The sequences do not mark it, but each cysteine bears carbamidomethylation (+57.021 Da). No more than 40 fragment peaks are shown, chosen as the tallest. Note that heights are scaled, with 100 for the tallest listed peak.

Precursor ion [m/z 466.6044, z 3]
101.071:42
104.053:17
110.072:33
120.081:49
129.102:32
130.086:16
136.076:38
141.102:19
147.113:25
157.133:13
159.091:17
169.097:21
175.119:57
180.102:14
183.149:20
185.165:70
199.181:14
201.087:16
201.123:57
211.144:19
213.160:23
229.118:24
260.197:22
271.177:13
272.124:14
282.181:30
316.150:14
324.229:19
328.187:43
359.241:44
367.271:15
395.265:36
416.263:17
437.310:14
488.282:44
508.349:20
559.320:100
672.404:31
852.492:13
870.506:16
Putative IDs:
1. VIDISPTIAEAIR (very strong, 99%)
Modifications: none
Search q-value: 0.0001
Protein match: ribose-phosphate diphosphokinase (NCU06970, V5IML6)
Position in protein: 294-306
Protein's organism: Neurospora crassa
Observed mass: 1396.791 Da
Stretches of unproven order: V1-I2, I4-S5, P6-T7, A11-I12
Marked peaks:
y1: 175.119
a2: 185.165
b2: 213.160
y2-NH3: 271.177
AEA internal: 272.124
DIS internal: 316.150
b3: 328.187
y3: 359.241
y4: 488.282
y5: 559.320
y6: 672.404
y8-H2O: 852.492
y8: 870.506

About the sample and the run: The analysed material came from Neurospora crassa. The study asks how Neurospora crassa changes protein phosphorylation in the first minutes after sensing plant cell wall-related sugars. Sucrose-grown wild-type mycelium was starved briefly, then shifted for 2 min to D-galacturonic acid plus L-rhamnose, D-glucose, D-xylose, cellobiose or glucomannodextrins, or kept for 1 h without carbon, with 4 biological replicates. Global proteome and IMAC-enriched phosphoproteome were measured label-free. Experimental condition: strain: FGSC 2489; genotype: wild type; medium: Vogel's salts, pre-grown on 2% sucrose; treatment: glucomannodextrins; dose: 2 mM; time: 2 minute. Enzymatic digestion was performed using trypsin. Data were collected on Q Exactive.